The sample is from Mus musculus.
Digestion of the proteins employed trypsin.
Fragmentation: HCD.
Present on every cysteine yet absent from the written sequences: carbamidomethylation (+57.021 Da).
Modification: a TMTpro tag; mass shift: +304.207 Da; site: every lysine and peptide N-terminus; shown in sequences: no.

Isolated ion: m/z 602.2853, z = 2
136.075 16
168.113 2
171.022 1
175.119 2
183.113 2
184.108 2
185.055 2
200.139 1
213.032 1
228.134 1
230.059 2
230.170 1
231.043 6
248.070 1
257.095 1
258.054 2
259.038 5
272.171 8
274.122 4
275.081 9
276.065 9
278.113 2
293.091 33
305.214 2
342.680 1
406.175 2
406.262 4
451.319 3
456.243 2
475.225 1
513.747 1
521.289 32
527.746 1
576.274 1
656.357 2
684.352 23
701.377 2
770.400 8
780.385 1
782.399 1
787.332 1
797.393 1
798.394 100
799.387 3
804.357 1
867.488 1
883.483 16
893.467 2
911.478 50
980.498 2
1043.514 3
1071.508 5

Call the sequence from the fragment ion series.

The neutral mass is 1202.556 Da for the 2+ precursor at m/z 602.2853.

b-ion series, N-terminus onward, starting at 1.007 (a proton):
b1 406.262: +405.255 = T with the terminal +304.21
b2 521.289: +115.027 = D
b3 684.352: +163.063 = Y
b4 798.394: +114.042 = N
b5 911.478: +113.084 = L/I
b6 1071.508: +160.030 = C(+57.02)
Difference between MH+ less water and the last b ion: 114.04 = N

The matched peptide is TDYNLCN, calculated mass 1202.556 Da. The masses do not tell L from I, so that choice is not read from the ladders.

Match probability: 99%
Ion assignments: 293.091 -> y2 | 406.175 -> y3 | 406.262 -> b1 | 521.289 -> b2 | 684.352 -> b3 | 798.394 -> b4 | 911.478 -> b5 | 1071.508 -> b6 | 275.081 -> y2-H2O | 276.065 -> y2-NH3 | 780.385 -> b4-H2O | 893.467 -> b5-H2O | 656.357 -> a3 | 770.400 -> a4 | 883.483 -> a5 | 1043.514 -> a6 | 200.139 -> int NL-CO | 228.134 -> int NL | 274.122 -> int LC | 278.113 -> int YN | 136.075 -> immonium Y | 305.214 -> intact tag